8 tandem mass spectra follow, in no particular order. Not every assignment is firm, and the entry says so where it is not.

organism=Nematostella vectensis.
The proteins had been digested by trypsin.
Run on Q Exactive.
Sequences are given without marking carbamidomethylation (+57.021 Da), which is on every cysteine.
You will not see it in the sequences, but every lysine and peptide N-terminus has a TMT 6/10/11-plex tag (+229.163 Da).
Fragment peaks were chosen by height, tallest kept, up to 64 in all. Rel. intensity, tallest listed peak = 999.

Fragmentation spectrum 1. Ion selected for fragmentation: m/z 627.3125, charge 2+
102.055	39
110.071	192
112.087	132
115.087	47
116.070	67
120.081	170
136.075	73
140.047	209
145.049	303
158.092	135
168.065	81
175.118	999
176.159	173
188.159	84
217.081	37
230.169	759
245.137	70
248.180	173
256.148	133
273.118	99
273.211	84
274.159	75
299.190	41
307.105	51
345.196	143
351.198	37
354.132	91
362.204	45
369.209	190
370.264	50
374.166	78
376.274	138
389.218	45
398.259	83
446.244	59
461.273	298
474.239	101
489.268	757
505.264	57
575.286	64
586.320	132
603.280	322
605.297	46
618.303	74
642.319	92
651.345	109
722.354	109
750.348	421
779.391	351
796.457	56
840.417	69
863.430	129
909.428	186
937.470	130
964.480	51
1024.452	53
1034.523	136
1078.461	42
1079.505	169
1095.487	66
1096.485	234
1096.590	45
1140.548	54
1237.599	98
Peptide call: DEEFLTDR
Confidence: 95%
Modified residues: only the fixed ones; Calculated mass: 1252.6138 Da; Source protein: Obg-like ATPase 1 (NEMVEDRAFT_v1g164749, A7S018); Protein's organism: Nematostella vectensis; Stretches of unproven order: none
Fragment assignments:
102.055	39	Imm-E
110.071	192	?
112.087	132	Imm-R-NH3
115.087	47	?
116.070	67	?
120.081	170	Imm-F
136.075	73	?
140.047	209	?
145.049	303	?
158.092	135	y1-NH3
168.065	81	?
175.118	999	y1
176.159	173	?
188.159	84	?
217.081	37	?
230.169	759	tag ion
245.137	70	?
248.180	173	?
256.148	133	?
273.118	99	y2-NH3
273.211	84	?
274.159	75	?
299.190	41	?
307.105	51	?
345.196	143	b1
351.198	37	?
354.132	91	?
362.204	45	FLT internal
369.209	190	?
370.264	50	?
374.166	78	y3-NH3
376.274	138	?
389.218	45	?
398.259	83	?
446.244	59	a2
461.273	298	?
474.239	101	b2
489.268	757	?
505.264	57	?
575.286	64	a3
586.320	132	?
603.280	322	b3
605.297	46	?
618.303	74	precursor-H2O²⁺
642.319	92	?
651.345	109	y5
722.354	109	a4
750.348	421	b4
779.391	351	?
796.457	56	?
840.417	69	?
863.430	129	b5
909.428	186	y7
937.470	130	?
964.480	51	b6
1024.452	53	?
1034.523	136	?
1078.461	42	?
1079.505	169	b7
1095.487	66	?
1096.485	234	?
1096.590	45	?
1140.548	54	?
1237.599	98	?

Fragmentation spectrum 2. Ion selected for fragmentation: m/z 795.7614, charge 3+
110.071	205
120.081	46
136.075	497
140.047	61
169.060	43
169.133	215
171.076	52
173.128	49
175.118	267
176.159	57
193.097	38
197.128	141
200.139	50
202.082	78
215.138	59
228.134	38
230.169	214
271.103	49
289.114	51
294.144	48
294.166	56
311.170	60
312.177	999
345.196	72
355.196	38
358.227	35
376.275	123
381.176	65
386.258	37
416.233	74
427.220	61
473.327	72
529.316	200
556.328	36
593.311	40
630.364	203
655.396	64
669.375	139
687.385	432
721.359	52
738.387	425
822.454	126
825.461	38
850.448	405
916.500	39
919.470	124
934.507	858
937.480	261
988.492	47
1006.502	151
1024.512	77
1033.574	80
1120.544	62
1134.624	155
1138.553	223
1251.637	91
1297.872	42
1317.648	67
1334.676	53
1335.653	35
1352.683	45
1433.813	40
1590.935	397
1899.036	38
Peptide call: DALTGYSSNITVPVPTLDHR
Confidence: 99%
Modified residues: only the fixed ones; Calculated mass: 2384.2539 Da; Source protein: J domain-containing protein (NEMVEDRAFT_v1g180478, A7RPE1); Protein's organism: Nematostella vectensis; Stretches of unproven order: P13-V14, P15-D18
Fragment assignments:
110.071	205	Imm-H
120.081	46	?
136.075	497	Imm-Y
140.047	61	?
169.060	43	?
169.133	215	VP-CO internal
171.076	52	?
173.128	49	?
175.118	267	y1
176.159	57	?
193.097	38	?
197.128	141	VP internal
200.139	50	NI-CO internal
202.082	78	SN internal
215.138	59	LT internal
228.134	38	NI internal
230.169	214	tag ion
271.103	49	SSN-H2O internal
289.114	51	SSN internal
294.144	48	?
294.166	56	y2-H2O
311.170	60	?
312.177	999	y2
345.196	72	b1
355.196	38	?
358.227	35	?
376.275	123	?
381.176	65	?
386.258	37	?
416.233	74	b2
427.220	61	PTLD internal
473.327	72	?
529.316	200	b3
556.328	36	?
593.311	40	?
630.364	203	b4
655.396	64	?
669.375	139	b5-H2O
687.385	432	b5
721.359	52	y6-NH3
738.387	425	y6
822.454	126	a6
825.461	38	?
850.448	405	b6
916.500	39	y8-H2O
919.470	124	b7-H2O
934.507	858	y8
937.480	261	b7
988.492	47	?
1006.502	151	b8-H2O
1024.512	77	b8
1033.574	80	y9
1120.544	62	b9-H2O
1134.624	155	y10
1138.553	223	b9
1251.637	91	b10
1297.872	42	?
1317.648	67	?
1334.676	53	b11-H2O
1335.653	35	b11-NH3
1352.683	45	b11
1433.813	40	?
1590.935	397	?
1899.036	38	?

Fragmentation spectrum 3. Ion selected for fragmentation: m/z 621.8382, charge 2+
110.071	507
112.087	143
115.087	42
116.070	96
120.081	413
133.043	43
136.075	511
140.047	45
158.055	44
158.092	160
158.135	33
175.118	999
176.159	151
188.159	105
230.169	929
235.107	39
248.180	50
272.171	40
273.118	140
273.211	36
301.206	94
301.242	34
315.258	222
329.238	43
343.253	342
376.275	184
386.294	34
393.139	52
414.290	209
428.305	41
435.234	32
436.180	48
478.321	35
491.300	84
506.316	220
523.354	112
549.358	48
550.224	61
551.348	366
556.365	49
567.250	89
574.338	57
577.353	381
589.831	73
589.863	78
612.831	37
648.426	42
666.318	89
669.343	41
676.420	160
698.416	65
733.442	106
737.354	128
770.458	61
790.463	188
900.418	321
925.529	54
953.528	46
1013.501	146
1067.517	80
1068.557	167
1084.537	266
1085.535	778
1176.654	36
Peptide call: LYAVGGYDR
Confidence: 99%
Modified residues: only the fixed ones; Calculated mass: 1241.6607 Da; Source protein: BTB domain-containing protein (NEMVEDRAFT_v1g169754, A7SEQ3); Protein's organism: Nematostella vectensis; Stretches of unproven order: none
Fragment assignments:
110.071	507	?
112.087	143	Imm-R-NH3
115.087	42	?
116.070	96	?
120.081	413	?
133.043	43	?
136.075	511	Imm-Y
140.047	45	?
158.055	44	?
158.092	160	y1-NH3
158.135	33	?
175.118	999	y1
176.159	151	?
188.159	105	?
230.169	929	tag ion
235.107	39	YA internal
248.180	50	?
272.171	40	?
273.118	140	y2-NH3
273.211	36	?
301.206	94	?
301.242	34	?
315.258	222	a1
329.238	43	?
343.253	342	b1
376.275	184	?
386.294	34	?
393.139	52	GGYD internal
414.290	209	?
428.305	41	?
435.234	32	?
436.180	48	y3-NH3
478.321	35	a2
491.300	84	?
506.316	220	b2
523.354	112	?
549.358	48	a3
550.224	61	y5-NH3
551.348	366	?
556.365	49	?
567.250	89	y5
574.338	57	?
577.353	381	b3
589.831	73	?
589.863	78	?
612.831	37	precursor-H2O²⁺
648.426	42	a4
666.318	89	y6
669.343	41	?
676.420	160	b4
698.416	65	?
733.442	106	b5
737.354	128	y7
770.458	61	?
790.463	188	b6
900.418	321	y8
925.529	54	a7
953.528	46	b7
1013.501	146	?
1067.517	80	?
1068.557	167	b8
1084.537	266	?
1085.535	778	?
1176.654	36	?

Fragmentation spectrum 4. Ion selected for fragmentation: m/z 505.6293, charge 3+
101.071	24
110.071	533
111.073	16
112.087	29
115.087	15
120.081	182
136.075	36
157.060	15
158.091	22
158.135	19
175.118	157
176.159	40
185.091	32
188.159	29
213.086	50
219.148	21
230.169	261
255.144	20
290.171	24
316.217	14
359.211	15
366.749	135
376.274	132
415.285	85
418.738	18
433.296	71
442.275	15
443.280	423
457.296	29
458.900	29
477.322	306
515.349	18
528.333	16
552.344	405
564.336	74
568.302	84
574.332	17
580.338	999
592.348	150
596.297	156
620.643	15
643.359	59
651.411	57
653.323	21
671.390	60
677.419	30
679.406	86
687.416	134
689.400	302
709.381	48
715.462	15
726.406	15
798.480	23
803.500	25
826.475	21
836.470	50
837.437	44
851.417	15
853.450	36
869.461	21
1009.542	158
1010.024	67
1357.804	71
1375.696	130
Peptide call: NVHVFPDTK
Confidence: 98%
Modified residues: only the fixed ones; Calculated mass: 1513.8659 Da; Stretches of unproven order: N1-V2
Fragment assignments:
101.071	24	?
110.071	533	Imm-H
111.073	16	Imm-H isotope
112.087	29	?
115.087	15	?
120.081	182	Imm-F
136.075	36	?
157.060	15	?
158.091	22	?
158.135	19	?
175.118	157	?
176.159	40	?
185.091	32	PD-CO internal
188.159	29	?
213.086	50	PD internal
219.148	21	?
230.169	261	tag ion
255.144	20	?
290.171	24	?
316.217	14	a1
359.211	15	?
366.749	135	?
376.274	132	y1
415.285	85	a2
418.738	18	y5²⁺
433.296	71	?
442.275	15	?
443.280	423	b2
457.296	29	?
458.900	29	?
477.322	306	y2
515.349	18	?
528.333	16	?
552.344	405	a3
564.336	74	?
568.302	84	?
574.332	17	y3-H2O
580.338	999	b3
592.348	150	y3
596.297	156	?
620.643	15	?
643.359	59	?
651.411	57	a4
653.323	21	?
671.390	60	y4-H2O
677.419	30	?
679.406	86	b4
687.416	134	?
689.400	302	y4
709.381	48	?
715.462	15	?
726.406	15	?
798.480	23	a5
803.500	25	?
826.475	21	b5
836.470	50	y5
837.437	44	?
851.417	15	?
853.450	36	?
869.461	21	?
1009.542	158	?
1010.024	67	?
1357.804	71	?
1375.696	130	?

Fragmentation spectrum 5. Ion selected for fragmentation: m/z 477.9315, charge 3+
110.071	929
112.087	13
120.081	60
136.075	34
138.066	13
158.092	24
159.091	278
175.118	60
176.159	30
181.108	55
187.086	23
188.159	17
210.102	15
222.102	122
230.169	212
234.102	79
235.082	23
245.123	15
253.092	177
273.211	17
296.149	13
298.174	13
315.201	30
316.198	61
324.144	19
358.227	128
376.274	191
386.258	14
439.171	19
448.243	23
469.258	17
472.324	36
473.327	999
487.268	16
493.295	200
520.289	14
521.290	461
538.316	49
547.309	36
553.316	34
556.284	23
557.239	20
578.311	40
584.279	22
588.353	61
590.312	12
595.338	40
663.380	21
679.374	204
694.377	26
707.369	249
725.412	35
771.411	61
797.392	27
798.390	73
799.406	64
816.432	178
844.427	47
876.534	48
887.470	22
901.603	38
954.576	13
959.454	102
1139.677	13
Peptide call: AGYWHDPK
Confidence: 90%
Modified residues: only the fixed ones; Calculated mass: 1430.7712 Da; Source protein: SAFB-like transcription modulator (NEMVEDRAFT_v1g244062, A7SAZ9); Protein's organism: Nematostella vectensis; Stretches of unproven order: A1-G2
Fragment assignments:
110.071	929	Imm-H
112.087	13	?
120.081	60	?
136.075	34	Imm-Y
138.066	13	?
158.092	24	?
159.091	278	Imm-W
175.118	60	?
176.159	30	?
181.108	55	?
187.086	23	?
188.159	17	?
210.102	15	?
222.102	122	?
230.169	212	tag ion
234.102	79	?
235.082	23	?
245.123	15	?
253.092	177	HD internal
273.211	17	a1
296.149	13	WH-CO internal
298.174	13	?
315.201	30	?
316.198	61	?
324.144	19	WH internal
358.227	128	b2
376.274	191	y1
386.258	14	?
439.171	19	WHD internal
448.243	23	?
469.258	17	?
472.324	36	?
473.327	999	y2
487.268	16	?
493.295	200	a3
520.289	14	?
521.290	461	b3
538.316	49	?
547.309	36	?
553.316	34	?
556.284	23	?
557.239	20	?
578.311	40	?
584.279	22	?
588.353	61	y3
590.312	12	?
595.338	40	?
663.380	21	?
679.374	204	a4
694.377	26	?
707.369	249	b4
725.412	35	y4
771.411	61	?
797.392	27	?
798.390	73	?
799.406	64	?
816.432	178	a5
844.427	47	b5
876.534	48	?
887.470	22	?
901.603	38	?
954.576	13	?
959.454	102	b6
1139.677	13	?

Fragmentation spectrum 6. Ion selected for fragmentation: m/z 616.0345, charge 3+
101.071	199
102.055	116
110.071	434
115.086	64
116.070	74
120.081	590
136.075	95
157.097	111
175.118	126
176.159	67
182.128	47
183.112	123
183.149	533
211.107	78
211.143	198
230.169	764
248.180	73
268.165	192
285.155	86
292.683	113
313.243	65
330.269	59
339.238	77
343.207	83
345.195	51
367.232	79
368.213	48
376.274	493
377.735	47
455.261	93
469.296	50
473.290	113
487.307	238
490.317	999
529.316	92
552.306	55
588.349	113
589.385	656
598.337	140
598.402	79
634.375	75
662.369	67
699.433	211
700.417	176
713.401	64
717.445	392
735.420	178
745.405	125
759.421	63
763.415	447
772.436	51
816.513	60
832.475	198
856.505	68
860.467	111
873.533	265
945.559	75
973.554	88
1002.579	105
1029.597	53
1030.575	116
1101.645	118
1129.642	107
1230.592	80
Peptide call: none found

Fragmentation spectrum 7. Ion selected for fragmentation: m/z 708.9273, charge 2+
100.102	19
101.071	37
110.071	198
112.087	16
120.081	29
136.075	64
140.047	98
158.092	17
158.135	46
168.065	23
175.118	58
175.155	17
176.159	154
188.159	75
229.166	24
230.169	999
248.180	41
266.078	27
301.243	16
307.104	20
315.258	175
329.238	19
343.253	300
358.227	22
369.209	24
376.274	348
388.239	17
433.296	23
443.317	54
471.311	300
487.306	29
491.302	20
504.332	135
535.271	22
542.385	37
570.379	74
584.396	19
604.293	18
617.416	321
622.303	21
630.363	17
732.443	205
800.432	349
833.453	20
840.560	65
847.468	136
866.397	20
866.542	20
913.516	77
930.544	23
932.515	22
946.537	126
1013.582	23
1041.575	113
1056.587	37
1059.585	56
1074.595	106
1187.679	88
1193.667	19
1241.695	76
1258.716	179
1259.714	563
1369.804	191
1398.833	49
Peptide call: LQVDDLQK
Confidence: 99%
Modified residues: only the fixed ones; Calculated mass: 1415.8390 Da; Source protein: Liprin-alpha CC2 domain-containing protein (NEMVEDRAFT_v1g197109, A7RH89); Protein's organism: Nematostella vectensis; Stretches of unproven order: none
Fragment assignments:
100.102	19	?
101.071	37	Imm-Q
110.071	198	?
112.087	16	?
120.081	29	?
136.075	64	?
140.047	98	?
158.092	17	?
158.135	46	?
168.065	23	?
175.118	58	?
175.155	17	?
176.159	154	?
188.159	75	?
229.166	24	?
230.169	999	tag ion
248.180	41	?
266.078	27	?
301.243	16	?
307.104	20	?
315.258	175	a1
329.238	19	?
343.253	300	b1
358.227	22	?
369.209	24	?
376.274	348	y1
388.239	17	?
433.296	23	?
443.317	54	a2
471.311	300	b2
487.306	29	y2-NH3
491.302	20	?
504.332	135	y2
535.271	22	?
542.385	37	a3
570.379	74	b3
584.396	19	?
604.293	18	?
617.416	321	y3
622.303	21	?
630.363	17	?
732.443	205	y4
800.432	349	b5
833.453	20	?
840.560	65	?
847.468	136	y5
866.397	20	?
866.542	20	?
913.516	77	b6
930.544	23	?
932.515	22	?
946.537	126	y6
1013.582	23	a7
1041.575	113	b7
1056.587	37	y7-H2O
1059.585	56	?
1074.595	106	y7
1187.679	88	?
1193.667	19	?
1241.695	76	?
1258.716	179	?
1259.714	563	?
1369.804	191	?
1398.833	49	?

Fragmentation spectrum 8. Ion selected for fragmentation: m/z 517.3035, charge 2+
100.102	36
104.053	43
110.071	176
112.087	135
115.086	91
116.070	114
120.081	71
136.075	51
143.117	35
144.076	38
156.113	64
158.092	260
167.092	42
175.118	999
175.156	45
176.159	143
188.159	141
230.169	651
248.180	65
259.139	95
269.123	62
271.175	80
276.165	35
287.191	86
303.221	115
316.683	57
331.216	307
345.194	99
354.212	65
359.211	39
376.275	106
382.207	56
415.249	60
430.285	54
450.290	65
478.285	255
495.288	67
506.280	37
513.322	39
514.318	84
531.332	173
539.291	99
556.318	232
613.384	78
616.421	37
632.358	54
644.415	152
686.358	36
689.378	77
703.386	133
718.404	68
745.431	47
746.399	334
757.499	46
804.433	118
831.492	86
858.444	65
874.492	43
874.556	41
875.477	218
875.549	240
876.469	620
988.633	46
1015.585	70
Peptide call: TFPGGGLR
Confidence: 85%
Modified residues: only the fixed ones; Calculated mass: 1032.5919 Da; Source protein: Sema domain-containing protein (NEMVEDRAFT_v1g244107, A7SBD7); Protein's organism: Nematostella vectensis; Stretches of unproven order: P3-G4
Fragment assignments:
100.102	36	?
104.053	43	?
110.071	176	?
112.087	135	Imm-R-NH3
115.086	91	?
116.070	114	?
120.081	71	Imm-F
136.075	51	?
143.117	35	?
144.076	38	?
156.113	64	?
158.092	260	y1-NH3
167.092	42	?
175.118	999	y1
175.156	45	?
176.159	143	?
188.159	141	?
230.169	651	tag ion
248.180	65	?
259.139	95	?
269.123	62	PGGG internal
271.175	80	y2-NH3
276.165	35	?
287.191	86	?
303.221	115	a1
316.683	57	?
331.216	307	b1
345.194	99	?
354.212	65	?
359.211	39	?
376.275	106	?
382.207	56	PGGGL internal
415.249	60	?
430.285	54	?
450.290	65	a2
478.285	255	b2
495.288	67	?
506.280	37	?
513.322	39	?
514.318	84	?
531.332	173	?
539.291	99	y6-NH3
556.318	232	y6
613.384	78	?
616.421	37	?
632.358	54	b4
644.415	152	?
686.358	36	y7-NH3
689.378	77	b5
703.386	133	y7
718.404	68	a6
745.431	47	?
746.399	334	b6
757.499	46	?
804.433	118	?
831.492	86	?
858.444	65	?
874.492	43	?
874.556	41	?
875.477	218	?
875.549	240	?
876.469	620	?
988.633	46	?
1015.585	70	?